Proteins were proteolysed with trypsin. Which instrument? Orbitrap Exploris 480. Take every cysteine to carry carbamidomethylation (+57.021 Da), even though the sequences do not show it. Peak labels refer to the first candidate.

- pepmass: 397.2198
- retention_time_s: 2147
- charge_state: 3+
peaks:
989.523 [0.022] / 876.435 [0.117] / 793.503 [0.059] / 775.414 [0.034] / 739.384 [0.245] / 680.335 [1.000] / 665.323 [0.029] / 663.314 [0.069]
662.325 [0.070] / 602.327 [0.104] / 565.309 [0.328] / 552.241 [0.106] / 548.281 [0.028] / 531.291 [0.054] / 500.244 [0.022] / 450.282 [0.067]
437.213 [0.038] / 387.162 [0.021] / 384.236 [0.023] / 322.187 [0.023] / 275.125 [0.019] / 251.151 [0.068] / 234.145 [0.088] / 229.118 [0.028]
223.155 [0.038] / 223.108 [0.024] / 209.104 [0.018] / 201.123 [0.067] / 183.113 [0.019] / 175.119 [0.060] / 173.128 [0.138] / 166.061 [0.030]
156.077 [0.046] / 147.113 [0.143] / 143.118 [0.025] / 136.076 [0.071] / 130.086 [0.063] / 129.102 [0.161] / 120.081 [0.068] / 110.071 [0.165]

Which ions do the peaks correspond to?
H immonium 110.071
a(2) 173.128
y(1) 175.119
b(2)-H2O 183.113
b(2) 201.123
y(5) 531.291
y(6) 602.327
y(7) 739.384
y(8) 876.435
y(9) 989.523

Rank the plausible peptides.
{"SLIHHAGEAVR": "99%"}

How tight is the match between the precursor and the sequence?
Compared with the calculated m/z (397.2194), the error amounts to +1.0 ppm.